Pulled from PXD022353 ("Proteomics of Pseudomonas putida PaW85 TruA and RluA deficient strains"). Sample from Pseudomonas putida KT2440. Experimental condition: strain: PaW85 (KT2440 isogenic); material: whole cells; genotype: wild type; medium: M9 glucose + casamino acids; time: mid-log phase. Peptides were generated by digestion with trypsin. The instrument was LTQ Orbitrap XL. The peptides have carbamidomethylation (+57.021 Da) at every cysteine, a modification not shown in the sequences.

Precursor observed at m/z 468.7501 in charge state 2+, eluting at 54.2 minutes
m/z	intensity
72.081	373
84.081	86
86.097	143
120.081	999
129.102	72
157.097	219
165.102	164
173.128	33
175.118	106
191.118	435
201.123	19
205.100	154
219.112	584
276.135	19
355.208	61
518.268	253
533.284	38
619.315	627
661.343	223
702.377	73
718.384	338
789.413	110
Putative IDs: {"FAVTGNTAR": 0.99}
Chemical formula: C40H65N13O13 | Calculated monoisotopic mass: 935.4825 Da | Intensity explained: 76% | Cleavages seen: 5 of 8 | Precursor neutral mass: 935.486 Da
What each peak is: y1 175.12, y5 518.27, y6 619.32, y7 718.38, y8 789.41, b2 219.11, a2 191.12, internal VT-CO 173.13, internal VT 201.12, imm. V 72.08, imm. F 120.08